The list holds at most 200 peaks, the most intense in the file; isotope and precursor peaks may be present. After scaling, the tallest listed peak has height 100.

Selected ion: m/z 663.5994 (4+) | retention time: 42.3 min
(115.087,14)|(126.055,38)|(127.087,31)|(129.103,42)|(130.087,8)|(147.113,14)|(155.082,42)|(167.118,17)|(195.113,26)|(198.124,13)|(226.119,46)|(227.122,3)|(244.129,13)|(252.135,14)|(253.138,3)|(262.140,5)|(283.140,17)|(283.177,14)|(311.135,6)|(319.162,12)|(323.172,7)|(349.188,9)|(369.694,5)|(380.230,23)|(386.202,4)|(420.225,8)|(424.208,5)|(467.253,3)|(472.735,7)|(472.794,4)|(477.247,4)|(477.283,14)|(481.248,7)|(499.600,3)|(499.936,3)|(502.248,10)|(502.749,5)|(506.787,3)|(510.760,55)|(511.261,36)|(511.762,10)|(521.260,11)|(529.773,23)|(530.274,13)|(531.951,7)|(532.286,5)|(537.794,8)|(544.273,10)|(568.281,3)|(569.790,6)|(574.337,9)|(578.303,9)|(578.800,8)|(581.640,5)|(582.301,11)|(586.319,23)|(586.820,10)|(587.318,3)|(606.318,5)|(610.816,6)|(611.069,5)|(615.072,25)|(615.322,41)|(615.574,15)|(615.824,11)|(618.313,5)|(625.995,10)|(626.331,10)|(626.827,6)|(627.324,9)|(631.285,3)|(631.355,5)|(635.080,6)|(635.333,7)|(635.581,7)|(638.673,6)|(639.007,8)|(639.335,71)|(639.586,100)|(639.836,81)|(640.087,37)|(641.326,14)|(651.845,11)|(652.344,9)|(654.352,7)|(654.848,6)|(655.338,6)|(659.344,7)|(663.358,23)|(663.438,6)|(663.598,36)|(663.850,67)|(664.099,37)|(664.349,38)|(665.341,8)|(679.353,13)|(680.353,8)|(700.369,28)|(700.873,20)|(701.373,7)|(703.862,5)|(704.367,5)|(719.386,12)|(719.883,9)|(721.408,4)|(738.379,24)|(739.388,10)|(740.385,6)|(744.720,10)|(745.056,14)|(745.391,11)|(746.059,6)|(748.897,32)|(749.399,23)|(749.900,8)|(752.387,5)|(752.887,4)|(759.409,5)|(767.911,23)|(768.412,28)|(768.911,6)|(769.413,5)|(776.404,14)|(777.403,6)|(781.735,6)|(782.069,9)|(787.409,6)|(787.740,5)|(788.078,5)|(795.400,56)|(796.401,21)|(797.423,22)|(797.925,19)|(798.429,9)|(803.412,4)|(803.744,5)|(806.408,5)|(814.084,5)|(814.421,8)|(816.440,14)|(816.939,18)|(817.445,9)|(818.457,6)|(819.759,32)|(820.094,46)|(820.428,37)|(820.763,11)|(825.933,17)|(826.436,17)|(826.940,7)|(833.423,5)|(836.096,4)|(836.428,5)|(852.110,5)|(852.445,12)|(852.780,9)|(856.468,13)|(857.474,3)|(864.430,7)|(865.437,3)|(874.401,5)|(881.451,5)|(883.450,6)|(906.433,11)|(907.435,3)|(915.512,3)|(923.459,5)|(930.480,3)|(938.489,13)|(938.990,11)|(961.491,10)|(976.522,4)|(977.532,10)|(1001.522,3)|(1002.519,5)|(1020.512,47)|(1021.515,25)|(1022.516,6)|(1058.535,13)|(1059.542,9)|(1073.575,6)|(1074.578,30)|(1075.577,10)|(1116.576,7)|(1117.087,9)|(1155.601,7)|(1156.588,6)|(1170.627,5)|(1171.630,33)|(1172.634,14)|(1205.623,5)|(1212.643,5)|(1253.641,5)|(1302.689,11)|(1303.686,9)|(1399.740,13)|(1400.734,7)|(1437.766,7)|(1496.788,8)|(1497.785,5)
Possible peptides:
1. PPPQGGNKPQGPPPPGKPQGPPPQGDK (99%)
PTMs: none; Elemental formula: C118H183N35O35; Precursor mass error: +2.6 ppm; Intensity explained: 77%; Observed mass: 2650.368 Da; Order not shown by the fragments: G6-K8, P9-Q10, P23-Q24
Peak assignments: internal GP-CO at 127.087 | y1-H2O+ at 129.103 | y1-NH3+ at 130.087 | y1+ at 147.113 | internal GP at 155.082 | a2+ at 167.118 | b2+ at 195.113 | internal PQ-CO at 198.124 | internal PQ at 226.119 | internal PQ M+1 at 227.122 | y2-H2O+ at 244.129 | internal GPP at 252.135 | internal GPP M+1 at 253.138 | y2+ at 262.140 | internal PQG at 283.140 | internal PGK at 283.177 | y3+ at 319.162 | internal PPQ at 323.172 | internal GPPP at 349.188 | y7++ at 369.694 | internal PPGK at 380.230 | b4+ at 420.225 | y14+++ at 467.253 | b5+ at 477.247 | internal PPPGK at 477.283 | y15+++ at 499.600 | y15+++ M+1 at 499.936 | y10-NH3++ at 502.248 | y10-NH3++ M+1 at 502.749 | y10++ at 510.760 | y10++ M+1 at 511.261 | y10++ M+2 at 511.762 | b11-NH3++ at 521.260 | b11++ at 529.773 | b11++ M+1 at 530.274 | y16+++ at 531.951 | y16+++ M+1 at 532.286 | y5+ at 544.273 | b12-NH3++ at 569.790 | internal PPPPGK at 574.337 | b12++ at 578.303 | b12++ M+1 at 578.800 | internal PQGGNK at 582.301 | y25++++ at 615.072 | y25++++ M+1 at 615.322 | y25++++ M+2 at 615.574 | y25++++ M+3 at 615.824 | b13-NH3++ at 618.313 | y19+++ at 625.995 | y19+++ M+1 at 626.331 | b7-NH3+ at 631.285 | b20+++ at 638.673 | b20+++ M+1 at 639.007 | y26++++ at 639.335 | y26++++ M+1 at 639.586 | y26++++ M+2 at 639.836 | y26++++ M+3 at 640.087 | y6+ at 641.326 | y13++ at 651.845 | y13++ M+1 at 652.344 | precursor-NH3++++ at 659.344 | precursor++++ at 663.598 | precursor++++ M+1 at 663.850 | precursor++++ M+2 at 664.099 | precursor++++ M+3 at 664.349 | y14++ at 700.369 | y14++ M+1 at 700.873 | y14++ M+2 at 701.373 | y7+ at 738.379 | y7+ M+1 at 739.388 | y7+ M+2 at 740.385 | y23+++ at 744.720 | y23+++ M+1 at 745.056 | y23+++ M+2 at 745.391 | y15++ at 748.897 | y15++ M+1 at 749.399 | y15++ M+2 at 749.900 | b16++ at 752.387 | b16++ M+1 at 752.887 | b8+ at 776.404 | b8+ M+1 at 777.403 | y24+++ at 787.409 | y24+++ M+1 at 787.740 | y24+++ M+2 at 788.078 | y8+ at 795.400 | y8+ M+1 at 796.401 | y16++ at 797.423 | y16++ M+1 at 797.925 | y16++ M+2 at 798.429 | b17++ at 816.440 | b17++ M+1 at 816.939 | b17++ M+2 at 817.445 | y25+++ at 819.759 | y25+++ M+1 at 820.094 | y25+++ M+2 at 820.428 | y25+++ M+3 at 820.763 | y17++ at 825.933 | y17++ M+1 at 826.436 | y17++ M+2 at 826.940 | y26+++ at 852.110 | y26+++ M+1 at 852.445 | y26+++ M+2 at 852.780 | y18-NH3++ at 881.451 | y9-NH3+ at 906.433 | y9-NH3+ M+1 at 907.435 | y9+ at 923.459 | y19++ at 938.489 | y19++ M+1 at 938.990 | b10+ at 1001.522 | y10+ at 1020.512 | y10+ M+1 at 1021.515 | y10+ M+2 at 1022.516 | b11+ at 1058.535 | b11+ M+1 at 1059.542 | y23++ at 1116.576 | y23++ M+1 at 1117.087 | b12+ at 1155.601 | y12+ at 1205.623 | y13+ at 1302.689 | y13+ M+1 at 1303.686 | y14+ at 1399.740 | y14+ M+1 at 1400.734 | y15+ at 1496.788 | y15+ M+1 at 1497.785

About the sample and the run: Sample species: Homo sapiens. Recorded for this sample: material: stimulated saliva; extract: LysC and trypsin digest; method: nano-LC C18 reversed phase, Q Exactive HF, top12 DDA HCD. The technique used to fragment the peptides was HCD.